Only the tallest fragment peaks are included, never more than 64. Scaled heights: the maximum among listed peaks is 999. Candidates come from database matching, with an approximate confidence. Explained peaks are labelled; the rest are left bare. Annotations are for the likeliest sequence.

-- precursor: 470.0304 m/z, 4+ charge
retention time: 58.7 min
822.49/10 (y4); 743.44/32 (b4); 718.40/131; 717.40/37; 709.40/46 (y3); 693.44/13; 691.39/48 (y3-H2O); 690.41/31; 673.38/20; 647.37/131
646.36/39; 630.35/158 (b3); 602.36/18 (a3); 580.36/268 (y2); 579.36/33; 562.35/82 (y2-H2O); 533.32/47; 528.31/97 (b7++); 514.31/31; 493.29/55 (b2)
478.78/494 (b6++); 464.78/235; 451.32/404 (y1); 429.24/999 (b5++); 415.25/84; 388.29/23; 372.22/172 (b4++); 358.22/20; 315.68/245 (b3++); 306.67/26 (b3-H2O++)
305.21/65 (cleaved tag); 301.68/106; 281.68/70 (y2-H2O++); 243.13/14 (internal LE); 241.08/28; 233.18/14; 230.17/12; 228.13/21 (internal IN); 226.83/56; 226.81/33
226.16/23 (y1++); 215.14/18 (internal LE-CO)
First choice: [TMTpro]-TSHINVVLEEK[TMTpro] (near certain)
Chemical formula: C71[13C]14H143N17[15N]4O25 | Monoisotopic mass: 1876.0915 Da | Precursor error: +0.5 ppm | Explained intensity: 75% | Cleavages seen: 9 of 10 | Residues whose order the peaks leave open: T1-S2

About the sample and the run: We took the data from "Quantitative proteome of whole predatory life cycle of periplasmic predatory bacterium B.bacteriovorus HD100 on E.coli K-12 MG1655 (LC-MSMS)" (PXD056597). Sample species: Bdellovibrio bacteriovorus HD100. Recorded for this sample: strain: HD100 and K-12 MG1655; material: cell pellet; genotype: wild type; medium: Ca/HEPES buffer. Proteolysis was carried out with trypsin. Spectra were acquired on Orbitrap Fusion Lumos.